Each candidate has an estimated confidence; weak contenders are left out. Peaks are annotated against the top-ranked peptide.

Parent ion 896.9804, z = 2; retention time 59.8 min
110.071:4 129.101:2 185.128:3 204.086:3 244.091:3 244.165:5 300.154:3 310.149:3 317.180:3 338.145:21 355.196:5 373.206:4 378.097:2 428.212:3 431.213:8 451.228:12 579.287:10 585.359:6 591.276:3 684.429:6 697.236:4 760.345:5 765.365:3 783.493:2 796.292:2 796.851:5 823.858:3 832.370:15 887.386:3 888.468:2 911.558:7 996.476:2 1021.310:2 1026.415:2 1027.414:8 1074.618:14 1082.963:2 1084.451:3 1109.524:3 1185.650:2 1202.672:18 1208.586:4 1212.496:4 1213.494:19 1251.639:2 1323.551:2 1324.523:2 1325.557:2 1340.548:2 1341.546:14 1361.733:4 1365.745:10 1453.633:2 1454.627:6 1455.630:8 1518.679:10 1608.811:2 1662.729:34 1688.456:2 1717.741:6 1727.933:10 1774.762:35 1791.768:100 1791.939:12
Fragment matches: 129.101 = y1-H2O+, 185.128 = b2+, 244.165 = y2+, 300.154 = b3+, 355.196 = y3-H2O+, 373.206 = y3+, 428.212 = b4+, 585.359 = y5+, 591.276 = b5+, 684.429 = y6+, 783.493 = y7+, 888.468 = prec-NH3++, 911.558 = y8+, 1074.618 = y9+, 1109.524 = b9+, 1185.650 = y10-NH3+, 1202.672 = y10+, 1208.586 = b10+, 1365.745 = y11+, 1608.811 = y13+
Peptide matches:
#1 LADQYQYQVVLVEPK | 0.99
Modifications: none
Share of listed intensity explained: 21%
Cleavages seen: 11 of 14
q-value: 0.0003
Protein: 2',3'-cyclic-nucleotide 3'-phosphodiesterase (CNP, P06623)
Protein's organism: Bos taurus

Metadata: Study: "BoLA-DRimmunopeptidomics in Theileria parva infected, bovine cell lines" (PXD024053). In terms of species, the sample is from Bos taurus. Protease treatment was omitted before the peptides were measured.